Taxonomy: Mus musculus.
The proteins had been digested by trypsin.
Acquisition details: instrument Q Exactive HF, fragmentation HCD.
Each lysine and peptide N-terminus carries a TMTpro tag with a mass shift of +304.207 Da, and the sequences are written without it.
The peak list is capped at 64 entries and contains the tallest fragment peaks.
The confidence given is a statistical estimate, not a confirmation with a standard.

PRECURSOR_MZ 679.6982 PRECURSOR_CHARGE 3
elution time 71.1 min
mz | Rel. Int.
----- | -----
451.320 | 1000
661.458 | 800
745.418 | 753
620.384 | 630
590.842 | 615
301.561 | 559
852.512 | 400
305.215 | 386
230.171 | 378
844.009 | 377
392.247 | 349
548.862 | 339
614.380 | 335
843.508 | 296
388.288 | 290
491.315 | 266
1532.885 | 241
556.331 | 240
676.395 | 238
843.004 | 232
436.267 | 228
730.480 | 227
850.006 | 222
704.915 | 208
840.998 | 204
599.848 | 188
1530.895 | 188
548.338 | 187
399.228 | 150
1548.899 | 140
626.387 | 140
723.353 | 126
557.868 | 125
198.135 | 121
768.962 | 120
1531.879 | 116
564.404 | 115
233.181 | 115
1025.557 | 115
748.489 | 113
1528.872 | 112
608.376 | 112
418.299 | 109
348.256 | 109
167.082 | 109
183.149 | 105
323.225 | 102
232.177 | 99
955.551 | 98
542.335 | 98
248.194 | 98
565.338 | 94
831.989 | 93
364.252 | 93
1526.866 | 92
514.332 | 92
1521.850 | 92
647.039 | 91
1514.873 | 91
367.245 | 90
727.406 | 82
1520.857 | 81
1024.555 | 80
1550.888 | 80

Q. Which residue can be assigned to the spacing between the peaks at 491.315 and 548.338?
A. The spacing of 57.023 matches glycine (G), whose residue mass is 57.021.

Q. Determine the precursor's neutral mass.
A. 2036.073 Da, where the mass equals 3 times (m/z − 1.00728).

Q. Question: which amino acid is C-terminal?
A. Residue: lysine (K).

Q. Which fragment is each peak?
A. 451.320 y1+ +K; 564.404 y2+ +L; 661.458 y3+ +P; 392.247 b1+ +S; 491.315 b2+ +V; 548.338 b3+ +G; 676.395 b4+ +Q; 730.480 y4-H3PO4+; 548.862 y7-H3PO4++; 745.418 b5-H3PO4+; 955.551 b7-H3PO4+; 556.331 b8-H3PO4++; 364.252 a1+; 647.039 precursor-H3PO4+++; 367.245 int PLR; 305.215 tag ion

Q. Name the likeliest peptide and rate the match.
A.
1. SVGQS[Phospho]PLRS[Phospho]PLK (very strong, 99%)

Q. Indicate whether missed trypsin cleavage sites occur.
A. 1 (after R8).

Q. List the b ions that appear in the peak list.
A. b1, b2, b3 and b4.

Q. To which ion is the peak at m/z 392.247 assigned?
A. You are looking at b1+ at m/z 392.247, which corresponds to the first residue (S), charge 1+.